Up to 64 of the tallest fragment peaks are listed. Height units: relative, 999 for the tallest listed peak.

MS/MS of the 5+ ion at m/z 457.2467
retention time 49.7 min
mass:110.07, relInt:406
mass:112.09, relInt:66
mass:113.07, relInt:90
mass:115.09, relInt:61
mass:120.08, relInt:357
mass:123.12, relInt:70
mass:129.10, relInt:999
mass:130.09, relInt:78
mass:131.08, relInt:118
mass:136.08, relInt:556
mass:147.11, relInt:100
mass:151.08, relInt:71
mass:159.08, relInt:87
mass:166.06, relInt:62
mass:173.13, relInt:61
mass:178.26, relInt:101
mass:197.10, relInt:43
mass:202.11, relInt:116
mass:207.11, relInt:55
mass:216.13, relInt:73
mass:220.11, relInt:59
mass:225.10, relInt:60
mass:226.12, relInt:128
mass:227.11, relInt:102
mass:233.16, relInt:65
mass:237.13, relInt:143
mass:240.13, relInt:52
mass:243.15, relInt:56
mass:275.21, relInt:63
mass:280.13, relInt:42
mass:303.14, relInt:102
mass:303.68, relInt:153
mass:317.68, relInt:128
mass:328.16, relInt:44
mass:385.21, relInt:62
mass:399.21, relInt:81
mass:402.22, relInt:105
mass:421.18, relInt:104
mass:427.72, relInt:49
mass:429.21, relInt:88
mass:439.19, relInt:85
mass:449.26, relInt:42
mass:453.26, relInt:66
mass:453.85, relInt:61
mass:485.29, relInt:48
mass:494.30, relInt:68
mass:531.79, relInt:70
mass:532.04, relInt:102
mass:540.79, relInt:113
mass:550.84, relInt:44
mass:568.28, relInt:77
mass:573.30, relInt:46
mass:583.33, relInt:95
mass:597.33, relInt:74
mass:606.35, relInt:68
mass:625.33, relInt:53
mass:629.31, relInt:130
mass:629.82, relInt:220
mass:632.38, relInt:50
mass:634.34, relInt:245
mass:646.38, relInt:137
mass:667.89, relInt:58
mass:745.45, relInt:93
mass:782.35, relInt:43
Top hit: GTSKEDAMKAYINKVEELKK, probability 0.90
Formula: C99H168N26O33S
Monoisotopic mass: 2281.1988 Da
Precursor error: -0.7 ppm
Intensity explained: 36%
Cleavages seen: 8 of 19
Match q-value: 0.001
Order taken from the database: G1-T2, S3-K9, A10-Y11, N13-K14, E16-L18
Peak annotations:
129.10,y1-H2O
130.09,y1-NH3
131.08,a2
136.08,immonium Y
147.11,y1
159.08,b2
275.21,y2
402.22,int. AMKA
453.85,precursor-NH3^5+
485.29,y8-H2O^2+
494.30,y8^2+
550.84,y9^2+
646.38,y5
667.89,y11^2+
745.45,y6

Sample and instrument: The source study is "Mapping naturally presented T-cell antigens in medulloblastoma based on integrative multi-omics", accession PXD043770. The material is from Homo sapiens. Conditions of this sample: material: brain tumor tissue; clinical group: medulloblastoma; extract: HLA class II immunoprecipitation (Tü39 and L243). The spectra come from peptides that were not subjected to protease digestion. Mass spectrometer: Orbitrap Fusion Lumos. Fragmentation method: HCD.